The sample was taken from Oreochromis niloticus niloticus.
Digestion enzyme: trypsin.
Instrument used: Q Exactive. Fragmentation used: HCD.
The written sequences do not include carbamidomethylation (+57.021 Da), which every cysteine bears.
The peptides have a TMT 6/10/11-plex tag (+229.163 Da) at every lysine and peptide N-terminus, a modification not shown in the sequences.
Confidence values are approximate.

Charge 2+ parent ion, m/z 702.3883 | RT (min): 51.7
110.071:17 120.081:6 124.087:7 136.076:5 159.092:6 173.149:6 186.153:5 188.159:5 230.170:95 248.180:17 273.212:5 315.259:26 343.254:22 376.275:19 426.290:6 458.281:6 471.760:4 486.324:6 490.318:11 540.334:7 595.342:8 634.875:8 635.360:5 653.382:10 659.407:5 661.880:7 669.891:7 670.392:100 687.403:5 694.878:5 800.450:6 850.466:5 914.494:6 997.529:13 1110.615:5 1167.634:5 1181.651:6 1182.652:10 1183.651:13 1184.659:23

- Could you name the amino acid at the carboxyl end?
  Lysine [K].

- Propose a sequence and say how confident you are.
  LM(+15.99)NFYNK
Assignment confidence: very strong, 99%
Close rivals: n/a

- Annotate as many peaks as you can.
  120.081 F immonium, 136.076 Y immonium, 230.170 cleaved tag, 315.259 a1, 343.254 b1, 376.275 y1, 426.290 b2-CH4SO, 490.318 y2, 540.334 b3-CH4SO, 653.382 y3, 670.392 parent-CH4SO 2+, 687.403 b4-CH4SO, 800.450 y4, 850.466 b5-CH4SO, 914.494 y5, 997.529 y6-CH4SO

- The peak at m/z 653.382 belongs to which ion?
  What appears at m/z 653.382 is y3, namely the last 3 residues (YNK), charge 1+.